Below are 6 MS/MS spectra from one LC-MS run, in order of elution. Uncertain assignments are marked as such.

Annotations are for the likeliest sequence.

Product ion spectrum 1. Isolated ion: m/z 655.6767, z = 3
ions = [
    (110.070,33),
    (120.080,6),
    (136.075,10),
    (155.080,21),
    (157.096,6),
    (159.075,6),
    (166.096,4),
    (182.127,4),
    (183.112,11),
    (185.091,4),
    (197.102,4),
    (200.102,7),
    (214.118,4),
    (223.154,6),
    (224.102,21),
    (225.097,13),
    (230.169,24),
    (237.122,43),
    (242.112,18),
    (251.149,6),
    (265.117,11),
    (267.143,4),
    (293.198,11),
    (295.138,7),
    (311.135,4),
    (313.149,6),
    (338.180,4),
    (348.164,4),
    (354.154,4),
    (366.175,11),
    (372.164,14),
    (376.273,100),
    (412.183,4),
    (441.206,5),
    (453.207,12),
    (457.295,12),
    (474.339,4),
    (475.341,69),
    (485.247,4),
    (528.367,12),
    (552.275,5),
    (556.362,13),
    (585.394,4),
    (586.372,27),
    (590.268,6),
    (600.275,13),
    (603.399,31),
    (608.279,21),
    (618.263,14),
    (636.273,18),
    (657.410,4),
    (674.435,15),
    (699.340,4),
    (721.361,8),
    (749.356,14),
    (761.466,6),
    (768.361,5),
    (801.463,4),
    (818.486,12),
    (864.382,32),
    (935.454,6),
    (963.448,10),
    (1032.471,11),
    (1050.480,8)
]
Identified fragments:
y1	376.273
y2	475.341
y3	603.399
y4	674.435
y5	761.466
y6	818.486
b2	265.117
b3	412.183
b5	636.273
b6	749.356
b7	864.382
b8	963.448
b9	1050.480
y3-NH3	586.372
y4-NH3	657.410
y6-NH3	801.463
b5-H2O	618.263
b6-H2O++	366.175
b9-H2O	1032.471
a2	237.122
a5	608.279
a6	721.361
a8	935.454
int(PG)	155.080
int(SP-CO)	157.096
int(SA)	159.075
int(SP)	185.091
int(SH-CO)	197.102
int(AQ)	200.102
int(HI-CO)	223.154
int(SPG-H2O)	224.102
int(SH)	225.097
int(SPG)	242.112
int(HI)	251.149
int(YF)	311.135
int(PGSA)	313.149
int(SHI)	338.180
int(FSH-H2O)	354.154
int(FSH)	372.164
int(PGSAQ)	441.206
int(SHID)	453.207
int(FSHI)	485.247
imm H	110.070
imm F	120.080
imm Y	136.075
cleaved tag	230.169
Putative peptide: TYFSHIDVSPGSAQVK(+229.16) 99%

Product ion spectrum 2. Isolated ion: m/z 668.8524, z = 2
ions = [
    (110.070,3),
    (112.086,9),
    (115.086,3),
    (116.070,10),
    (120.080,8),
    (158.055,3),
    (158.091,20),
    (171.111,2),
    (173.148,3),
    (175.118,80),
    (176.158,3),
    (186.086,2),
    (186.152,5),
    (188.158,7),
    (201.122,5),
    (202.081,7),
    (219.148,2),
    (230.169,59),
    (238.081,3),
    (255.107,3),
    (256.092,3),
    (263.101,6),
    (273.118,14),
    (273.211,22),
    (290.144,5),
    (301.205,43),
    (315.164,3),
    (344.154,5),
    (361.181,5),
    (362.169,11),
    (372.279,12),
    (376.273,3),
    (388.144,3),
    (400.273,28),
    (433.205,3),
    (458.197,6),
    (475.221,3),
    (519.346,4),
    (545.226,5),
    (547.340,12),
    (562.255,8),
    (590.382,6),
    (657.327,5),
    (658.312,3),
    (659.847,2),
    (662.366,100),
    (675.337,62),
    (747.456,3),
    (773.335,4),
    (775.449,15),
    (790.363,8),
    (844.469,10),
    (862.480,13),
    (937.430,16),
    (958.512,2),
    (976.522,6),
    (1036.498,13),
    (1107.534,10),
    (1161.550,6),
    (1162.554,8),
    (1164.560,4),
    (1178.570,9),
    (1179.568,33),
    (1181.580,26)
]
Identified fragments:
y1	175.118
y2	290.144
y3	361.181
y4	475.221
y5	562.255
y6	675.337
y7	790.363
y8	937.430
y9	1036.498
b1	301.205
b2	400.273
b3	547.340
b4	662.366
b5	775.449
b6	862.480
b7	976.522
y1-NH3	158.091
y2-NH3	273.118
y3-NH3	344.154
y4-NH3	458.197
y5-NH3	545.226
y6-H2O	657.327
y6-NH3	658.312
y7-NH3	773.335
b6-H2O	844.469
b7-H2O	958.512
a1	273.211
a2	372.279
a3	519.346
a5	747.456
parent-H2O++	659.847
int(NA)	186.086
int(IS)	201.122
int(SN)	202.081
int(FD)	263.101
int(ISN)	315.164
int(VFD)	362.169
int(SNAD)	388.144
imm R-NH3	112.086
imm F	120.080
cleaved tag	230.169
Putative peptide: (+229.16)-AVFDISNADR 99%

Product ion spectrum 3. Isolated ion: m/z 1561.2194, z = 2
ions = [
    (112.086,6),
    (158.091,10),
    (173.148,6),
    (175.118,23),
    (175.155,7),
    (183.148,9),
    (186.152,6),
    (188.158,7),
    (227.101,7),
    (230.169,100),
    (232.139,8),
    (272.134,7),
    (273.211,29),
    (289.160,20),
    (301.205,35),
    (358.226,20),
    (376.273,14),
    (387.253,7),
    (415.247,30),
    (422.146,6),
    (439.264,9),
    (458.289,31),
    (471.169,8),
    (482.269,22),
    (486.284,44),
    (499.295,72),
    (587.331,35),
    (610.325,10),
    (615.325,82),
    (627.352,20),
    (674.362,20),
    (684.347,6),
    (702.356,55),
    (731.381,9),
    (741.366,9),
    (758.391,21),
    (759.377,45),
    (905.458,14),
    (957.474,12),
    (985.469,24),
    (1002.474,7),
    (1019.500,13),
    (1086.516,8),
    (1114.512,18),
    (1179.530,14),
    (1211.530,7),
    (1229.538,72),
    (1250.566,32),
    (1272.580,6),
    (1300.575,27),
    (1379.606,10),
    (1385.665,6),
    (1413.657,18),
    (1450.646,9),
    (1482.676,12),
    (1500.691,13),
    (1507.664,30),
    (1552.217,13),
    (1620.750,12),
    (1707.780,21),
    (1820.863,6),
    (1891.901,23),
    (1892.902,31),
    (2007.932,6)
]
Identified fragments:
y1	175.118
y2	232.139
y3	289.160
y5	499.295
y6	627.352
y7	758.391
y8	905.458
y9	1019.500
y10	1179.530
y11	1250.566
y12	1379.606
y13	1450.646
y14	1507.664
y15	1620.750
y16	1707.780
y17	1820.863
y18	1891.901
b1	301.205
b2	358.226
b3	415.247
b4	486.284
b5	615.325
b6	702.356
b7	759.377
b9	985.469
b10	1114.512
b11	1229.538
b12	1300.575
b13	1413.657
b14	1500.691
y1-NH3	158.091
y3-NH3	272.134
y5-NH3	482.269
y6-NH3	610.325
y9-NH3	1002.474
b6-H2O	684.347
b7-H2O	741.366
b11-H2O	1211.530
b14-H2O	1482.676
a1	273.211
a3	387.253
a4	458.289
a5	587.331
a6	674.362
a7	731.381
a9	957.474
a10	1086.516
a12	1272.580
a13	1385.665
parent-NH3++	1552.217
int(PE)	227.101
int(C(+57.02)NF)	422.146
int(PEED)	471.169
imm R-NH3	112.086
cleaved tag	230.169
y18 isotope	1892.902
Putative peptide: (+229.16)-AGGAESGPEEDALSLGAEAC(+57.02)NFMQPLGGR with an M+1 precursor 99%

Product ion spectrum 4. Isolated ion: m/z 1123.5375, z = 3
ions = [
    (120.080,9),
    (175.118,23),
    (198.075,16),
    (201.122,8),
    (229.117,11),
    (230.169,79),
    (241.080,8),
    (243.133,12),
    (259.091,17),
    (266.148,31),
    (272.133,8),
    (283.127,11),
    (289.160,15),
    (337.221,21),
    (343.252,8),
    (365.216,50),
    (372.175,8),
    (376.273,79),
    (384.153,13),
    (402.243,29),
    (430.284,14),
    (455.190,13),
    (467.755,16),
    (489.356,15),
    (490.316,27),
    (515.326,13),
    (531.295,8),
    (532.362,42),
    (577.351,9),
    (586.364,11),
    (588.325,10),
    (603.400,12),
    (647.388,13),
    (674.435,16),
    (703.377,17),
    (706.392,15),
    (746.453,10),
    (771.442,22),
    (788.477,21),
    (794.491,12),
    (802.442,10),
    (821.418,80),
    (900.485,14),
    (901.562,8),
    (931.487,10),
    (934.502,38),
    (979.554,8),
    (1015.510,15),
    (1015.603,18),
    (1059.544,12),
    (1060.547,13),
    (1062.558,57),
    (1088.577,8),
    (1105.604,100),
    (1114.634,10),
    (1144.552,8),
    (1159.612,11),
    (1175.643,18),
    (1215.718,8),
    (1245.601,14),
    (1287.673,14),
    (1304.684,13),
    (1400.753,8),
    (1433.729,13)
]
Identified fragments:
y1	175.118
y2	289.160
y3	402.243
y4	515.326
y5	586.364
y7	771.442
y8	900.485
y9	1015.510
y10	1144.552
y11	1245.601
b2	430.284
b3	577.351
b4	706.392
b5	821.418
b6	934.502
b7	1062.558
b8	1175.643
b9	1304.684
b10	1433.729
y2-NH3	272.133
int(LEE)	372.175
imm F	120.080
cleaved tag	230.169
Putative peptide: (+229.16)-SLFEDIQLEEVEAEEMTEDEGQAILNR with an M+2 precursor 98%

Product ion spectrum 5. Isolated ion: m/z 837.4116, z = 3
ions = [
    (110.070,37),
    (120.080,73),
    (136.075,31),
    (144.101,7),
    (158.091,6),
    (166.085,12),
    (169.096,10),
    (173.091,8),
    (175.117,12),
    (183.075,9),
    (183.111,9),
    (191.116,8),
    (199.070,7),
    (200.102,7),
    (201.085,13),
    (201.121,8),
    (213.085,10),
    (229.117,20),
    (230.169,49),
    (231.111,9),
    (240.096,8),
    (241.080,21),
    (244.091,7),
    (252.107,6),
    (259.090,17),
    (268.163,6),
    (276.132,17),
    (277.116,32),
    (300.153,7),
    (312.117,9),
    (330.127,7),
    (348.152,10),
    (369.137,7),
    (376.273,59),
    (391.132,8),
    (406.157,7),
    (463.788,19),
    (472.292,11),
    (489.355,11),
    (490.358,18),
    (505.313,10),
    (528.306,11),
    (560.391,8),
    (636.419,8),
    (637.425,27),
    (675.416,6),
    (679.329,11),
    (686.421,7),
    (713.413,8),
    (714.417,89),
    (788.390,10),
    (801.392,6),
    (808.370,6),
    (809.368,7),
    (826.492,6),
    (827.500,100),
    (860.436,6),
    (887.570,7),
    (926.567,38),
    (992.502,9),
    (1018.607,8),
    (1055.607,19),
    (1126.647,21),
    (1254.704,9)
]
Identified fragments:
y1	166.085
b2	472.292
b4	714.417
b5	827.500
b6	926.567
b7	1055.607
b8	1126.647
b9	1254.704
y2-H2O	276.132
y2-NH3	277.116
y3-NH3	406.157
a4	686.421
int(VEA)	300.153
int(EEA-H2O)	312.117
int(EEA)	330.127
int(EAF)	348.152
imm F	120.080
cleaved tag	230.169
Putative peptide: (+229.16)-IELELVEAQVEEAFEEEQF 90%

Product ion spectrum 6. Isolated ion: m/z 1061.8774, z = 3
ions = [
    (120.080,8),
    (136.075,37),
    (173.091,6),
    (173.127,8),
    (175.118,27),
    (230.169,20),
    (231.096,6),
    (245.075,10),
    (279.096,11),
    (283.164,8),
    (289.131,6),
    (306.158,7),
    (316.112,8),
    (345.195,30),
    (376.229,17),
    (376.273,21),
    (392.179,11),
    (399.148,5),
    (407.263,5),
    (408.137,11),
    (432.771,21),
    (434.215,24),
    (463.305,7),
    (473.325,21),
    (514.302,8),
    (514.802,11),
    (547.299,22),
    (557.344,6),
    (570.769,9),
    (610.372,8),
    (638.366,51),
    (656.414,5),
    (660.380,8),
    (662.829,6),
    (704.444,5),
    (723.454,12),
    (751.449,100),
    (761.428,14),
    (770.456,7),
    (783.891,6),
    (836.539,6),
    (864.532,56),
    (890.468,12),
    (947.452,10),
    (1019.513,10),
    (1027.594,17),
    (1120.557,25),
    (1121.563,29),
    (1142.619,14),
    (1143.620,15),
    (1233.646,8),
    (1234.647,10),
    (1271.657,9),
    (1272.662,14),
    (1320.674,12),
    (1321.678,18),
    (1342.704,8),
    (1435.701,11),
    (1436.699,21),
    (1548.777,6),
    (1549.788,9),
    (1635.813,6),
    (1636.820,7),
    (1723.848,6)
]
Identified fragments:
y1	175.118
y2	306.158
y4	434.215
y5	547.299
y6	660.380
y7	761.428
y8	890.468
y9	1019.513
y10	1120.557
y11	1233.646
y12	1320.674
y13	1435.701
y14	1548.777
y15	1635.813
b1	345.195
y2-NH3	289.131
int(DEA)	316.112
int(LYD)	392.179
int(YDE)	408.137
imm Y	136.075
cleaved tag	230.169
y10 isotope	1121.563
y11 isotope	1234.647
y12 isotope	1321.678
y13 isotope	1436.699
y14 isotope	1549.788
y15 isotope	1636.820
Putative peptide: (+229.16)-DP(+15.99)PVILYDEATSSLDSITEETILGAMR with an M+2 precursor 45%; (+229.16)-DPP(+15.99)VILYDEATSSLDSITEETILGAMR with an M+2 precursor 45%
The site of the modification is ambiguous.

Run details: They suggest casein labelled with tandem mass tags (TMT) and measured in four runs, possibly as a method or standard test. Proteins were digested with trypsin. Acquired with HCD fragmentation.